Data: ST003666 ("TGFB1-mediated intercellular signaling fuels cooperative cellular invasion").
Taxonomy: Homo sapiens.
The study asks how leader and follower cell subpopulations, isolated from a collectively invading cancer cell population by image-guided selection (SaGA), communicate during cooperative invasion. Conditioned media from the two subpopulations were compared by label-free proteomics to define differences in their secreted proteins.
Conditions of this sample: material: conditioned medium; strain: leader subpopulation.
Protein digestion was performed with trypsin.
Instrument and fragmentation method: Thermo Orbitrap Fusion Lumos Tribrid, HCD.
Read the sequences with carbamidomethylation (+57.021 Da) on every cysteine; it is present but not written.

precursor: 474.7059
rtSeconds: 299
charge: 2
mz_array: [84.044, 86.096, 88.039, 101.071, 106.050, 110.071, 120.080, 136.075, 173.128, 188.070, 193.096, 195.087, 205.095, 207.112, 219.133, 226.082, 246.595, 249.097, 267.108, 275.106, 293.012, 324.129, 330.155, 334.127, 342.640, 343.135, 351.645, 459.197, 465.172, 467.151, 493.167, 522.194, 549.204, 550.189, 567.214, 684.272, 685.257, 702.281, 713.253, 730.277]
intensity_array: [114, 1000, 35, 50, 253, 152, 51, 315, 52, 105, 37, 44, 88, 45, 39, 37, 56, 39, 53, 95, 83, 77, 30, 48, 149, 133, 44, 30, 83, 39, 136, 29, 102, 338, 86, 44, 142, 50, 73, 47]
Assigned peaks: 84.044 -> Imm-E-H2O; 86.096 -> Imm-L/I; 88.039 -> y1-H2O+; 101.071 -> a1+; 106.050 -> y1+; 110.071 -> Imm-H; 136.075 -> Imm-Y; 195.087 -> internal HG; 219.133 -> y2+; 226.082 -> b2-H2O+; 246.595 -> b4-H2O++; 249.097 -> internal EH-H2O; 267.108 -> internal EH; 275.106 -> b5-H2O++; 324.129 -> internal EHG; 493.167 -> b4-NH3+; 549.204 -> b5-H2O+; 550.189 -> b5-NH3+; 567.214 -> b5+; 702.281 -> a6+; 713.253 -> b6-NH3+; 730.277 -> b6+
Matches:
1. QDEHGYIS [50%]